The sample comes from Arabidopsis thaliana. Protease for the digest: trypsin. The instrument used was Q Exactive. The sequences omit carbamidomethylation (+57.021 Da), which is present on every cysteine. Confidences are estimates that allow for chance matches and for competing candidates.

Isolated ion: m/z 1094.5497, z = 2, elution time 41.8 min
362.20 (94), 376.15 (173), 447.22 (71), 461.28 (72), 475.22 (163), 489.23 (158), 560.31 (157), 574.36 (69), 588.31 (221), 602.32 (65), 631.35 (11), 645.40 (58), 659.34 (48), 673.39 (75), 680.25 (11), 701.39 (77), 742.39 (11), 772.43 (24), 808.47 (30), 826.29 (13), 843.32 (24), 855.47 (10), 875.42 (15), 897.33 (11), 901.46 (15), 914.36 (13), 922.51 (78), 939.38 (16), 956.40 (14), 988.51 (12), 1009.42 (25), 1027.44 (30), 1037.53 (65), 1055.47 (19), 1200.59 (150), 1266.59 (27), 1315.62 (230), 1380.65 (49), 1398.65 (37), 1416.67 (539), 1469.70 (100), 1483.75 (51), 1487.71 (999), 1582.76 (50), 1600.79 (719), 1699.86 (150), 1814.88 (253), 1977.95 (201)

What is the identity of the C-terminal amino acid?
K, that is, lysine.

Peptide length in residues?
Peptide length = 20 residues.

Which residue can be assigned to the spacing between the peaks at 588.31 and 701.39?
gap=113.08; residue=leucine or isoleucine (L/I); residue mass=113.08

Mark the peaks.
362.20 -> y4, 574.36 -> y6 +LV, 645.40 -> y7 +A, 808.47 -> y8 +Y, 922.51 -> y9 +N, 1037.53 -> y10 +D, 1200.59 -> y11 +Y, 1315.62 -> y12 +D, 1416.67 -> y13 +T, 1487.71 -> y14 +A, 1600.79 -> y15 +I, 1699.86 -> y16 +V, 1814.88 -> y17 +D, 1977.95 -> y18 +Y, 489.23 -> b4, 588.31 -> b5 +V, 701.39 -> b6 +I, 772.43 -> b7 +A, 988.51 -> b9 +TD, 1266.59 -> b11 +YD, 1380.65 -> b12 +N, 1398.65 -> y13-H2O, 1469.70 -> y14-H2O, 1582.76 -> y15-H2O, 855.47 -> b8-H2O, 560.31 -> a5, 673.39 -> a6, 376.15 -> PYD internal, 475.22 -> PYDV internal, 659.34 -> PYDVIA internal

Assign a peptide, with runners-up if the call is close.
1. LPYDVIATDYDNYALVSGAK (prob. 99%)

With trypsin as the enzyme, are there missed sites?
No missed cleavages.

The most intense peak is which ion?
That peak, m/z 1487.71, is y14: the last 14 residues (ATDYDNYALVSGAK), charge 1+.

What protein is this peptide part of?
Chloroplastic lipocalin (CHL, Q9STS7), residues 237 to 256 (other genes whose proteins hold it: 1).